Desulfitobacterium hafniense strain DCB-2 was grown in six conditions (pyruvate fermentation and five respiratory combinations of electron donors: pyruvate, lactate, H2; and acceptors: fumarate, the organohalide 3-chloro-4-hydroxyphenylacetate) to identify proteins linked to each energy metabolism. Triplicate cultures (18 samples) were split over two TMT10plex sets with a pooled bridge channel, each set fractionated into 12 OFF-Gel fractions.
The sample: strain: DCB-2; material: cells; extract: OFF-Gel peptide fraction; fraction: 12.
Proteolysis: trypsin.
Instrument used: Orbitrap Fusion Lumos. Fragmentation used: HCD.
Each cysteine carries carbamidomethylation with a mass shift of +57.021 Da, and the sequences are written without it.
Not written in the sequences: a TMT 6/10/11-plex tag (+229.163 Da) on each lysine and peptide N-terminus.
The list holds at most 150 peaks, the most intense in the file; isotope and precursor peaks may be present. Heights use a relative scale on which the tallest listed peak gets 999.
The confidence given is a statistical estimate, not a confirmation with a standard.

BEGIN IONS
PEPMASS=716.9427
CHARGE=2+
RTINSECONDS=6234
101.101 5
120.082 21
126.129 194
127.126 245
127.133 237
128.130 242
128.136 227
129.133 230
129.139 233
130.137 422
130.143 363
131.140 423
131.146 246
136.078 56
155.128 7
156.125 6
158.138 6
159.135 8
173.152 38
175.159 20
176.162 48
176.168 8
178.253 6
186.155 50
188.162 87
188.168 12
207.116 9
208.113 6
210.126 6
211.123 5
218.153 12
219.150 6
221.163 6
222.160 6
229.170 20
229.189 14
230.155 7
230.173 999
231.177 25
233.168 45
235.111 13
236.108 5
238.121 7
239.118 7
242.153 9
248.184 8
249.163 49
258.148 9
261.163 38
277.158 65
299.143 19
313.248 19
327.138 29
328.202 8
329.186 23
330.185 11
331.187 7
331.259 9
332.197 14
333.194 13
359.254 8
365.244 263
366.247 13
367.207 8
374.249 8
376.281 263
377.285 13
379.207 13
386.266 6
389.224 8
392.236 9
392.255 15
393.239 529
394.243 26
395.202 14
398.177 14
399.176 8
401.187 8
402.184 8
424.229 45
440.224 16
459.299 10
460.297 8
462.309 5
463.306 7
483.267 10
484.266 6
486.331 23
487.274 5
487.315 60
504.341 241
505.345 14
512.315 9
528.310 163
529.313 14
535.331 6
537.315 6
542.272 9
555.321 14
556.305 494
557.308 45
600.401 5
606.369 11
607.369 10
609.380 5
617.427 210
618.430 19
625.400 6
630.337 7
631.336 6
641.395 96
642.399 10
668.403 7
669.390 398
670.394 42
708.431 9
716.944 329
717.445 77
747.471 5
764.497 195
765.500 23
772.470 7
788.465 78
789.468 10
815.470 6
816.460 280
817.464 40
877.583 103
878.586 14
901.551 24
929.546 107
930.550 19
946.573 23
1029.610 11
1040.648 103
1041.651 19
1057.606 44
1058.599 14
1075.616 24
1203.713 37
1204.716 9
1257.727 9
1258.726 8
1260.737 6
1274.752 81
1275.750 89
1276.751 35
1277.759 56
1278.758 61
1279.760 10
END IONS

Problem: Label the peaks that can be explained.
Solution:
whole tag 230.173
b1 393.239
b2 556.305
tag reporter 131.140
tag reporter 130.137
b3 669.390
tag reporter 130.143
p(2+) 716.944
b4 816.460
y1 376.281
a1 365.244
tag reporter 131.146
tag reporter 127.126
tag reporter 128.130
y2 504.341
tag reporter 127.133
tag reporter 129.139
tag reporter 129.133
tag reporter 128.136
y3 617.427
y4 764.497
tag reporter 126.129
a2 528.310
b5 929.546
y6 1040.648
y5 877.583
a3 641.395
a4 788.465
p(2+) iso1 717.445
int(YL) 277.158
y2-17 487.315
immonium Y 136.078
int(YL-28) 249.163
int(LF-28) 233.168
int(YLF) 424.229
b2 iso1 557.308
b6 1057.606
b3 iso1 670.394
b4 iso1 817.464
int(LF) 261.163
b1 iso1 394.243
whole tag iso1 231.177
a5 901.551
y2-18 486.331
y4 iso1 765.500
immonium F 120.082
y6 iso1 1041.651
y3 iso1 618.430
b5 iso1 930.550
y5 iso1 878.586
y2 iso1 505.345
a2 iso1 529.313
a1 iso1 366.247
y1 iso1 377.285
a6 1029.610
a4 iso1 789.468
a3 iso1 642.399
int(LQ) 242.153
p-17(2+) 708.431
y6-17(2+) 512.315
y1-17 359.254
int(LFL) 374.249
int(FLQ) 389.224
int(YLFL) 537.315
y3-17 600.401
y4-17 747.471

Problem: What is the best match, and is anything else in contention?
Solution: YYLFLQK - secure, 99%